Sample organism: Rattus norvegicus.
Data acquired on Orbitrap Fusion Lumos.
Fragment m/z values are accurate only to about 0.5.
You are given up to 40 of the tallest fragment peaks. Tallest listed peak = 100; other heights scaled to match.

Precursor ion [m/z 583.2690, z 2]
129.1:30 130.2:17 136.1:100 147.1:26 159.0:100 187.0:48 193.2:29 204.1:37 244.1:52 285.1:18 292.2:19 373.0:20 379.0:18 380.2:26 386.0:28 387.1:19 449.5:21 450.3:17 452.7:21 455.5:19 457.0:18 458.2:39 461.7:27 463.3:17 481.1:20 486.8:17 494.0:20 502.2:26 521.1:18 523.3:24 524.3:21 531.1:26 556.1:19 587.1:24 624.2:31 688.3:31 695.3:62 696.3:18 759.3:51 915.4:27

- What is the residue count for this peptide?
  Residues: 11.

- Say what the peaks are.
  129.1 y1-H2O, 136.1 Imm-Y, 147.1 y1, 159.0 a2, 187.0 b2, 204.1 y2, 244.1 b3, 285.1 y3-H2O, 380.2 y7++, 450.3 y4, 461.7 y8++, 587.1 y5, 688.3 y6, 759.3 y7

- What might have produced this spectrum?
  DAGYATHM(+15.99)VGK (0.99)

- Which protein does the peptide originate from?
  Arylsulfatase B (Arsb, P50430), residues 130 to 140.